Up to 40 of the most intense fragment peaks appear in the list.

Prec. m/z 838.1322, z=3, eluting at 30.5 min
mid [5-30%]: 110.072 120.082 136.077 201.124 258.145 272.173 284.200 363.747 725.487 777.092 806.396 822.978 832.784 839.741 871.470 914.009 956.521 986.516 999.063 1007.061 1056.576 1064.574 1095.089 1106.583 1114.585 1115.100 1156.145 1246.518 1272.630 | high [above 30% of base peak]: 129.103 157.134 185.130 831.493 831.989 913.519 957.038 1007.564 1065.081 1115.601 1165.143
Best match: ALVTDTSYPLFNRPPDALLRPR - 0.90
Mods: none
Precursor mass error: +6.0 ppm
Share of listed intensity explained: 48%
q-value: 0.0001
Source protein: Flagellum-specific ATP synthase (DEACI_0267, A0A8S0Y4I3)
Organism: Acididesulfobacillus acetoxydans
Observed mass: 2511.375 Da
Annotation: 831.989 = y14 2+ M+1, 185.130 = b2, 831.493 = y14 2+, 1065.081 = y18 2+ M+1, 157.134 = a2, 1106.583 = y19-NH3 2+, 1115.100 = y19 2+, 1064.574 = y18 2+, 822.978 = y14-NH3 2+, 136.077 = imm(Y), 120.082 = imm(F), 284.200 = b3, 725.487 = y6, 986.516 = b18 2+, 1007.061 = y17 2+, 272.173 = y2

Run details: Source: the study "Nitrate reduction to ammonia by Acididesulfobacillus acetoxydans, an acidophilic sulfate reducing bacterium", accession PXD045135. The sample originates from Acididesulfobacillus acetoxydans. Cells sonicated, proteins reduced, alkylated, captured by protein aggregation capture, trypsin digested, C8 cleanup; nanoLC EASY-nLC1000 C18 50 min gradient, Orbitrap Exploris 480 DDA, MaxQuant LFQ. Sample details: strain: DSM 29876; material: cells; medium: anoxic basal medium with glycerol and yeast extract; time: mid-exponential phase; treatment: nitrate as electron acceptor (20 mM nitrate). The sample was digested using trypsin. Instrument and fragmentation method: Orbitrap Exploris 480, HCD.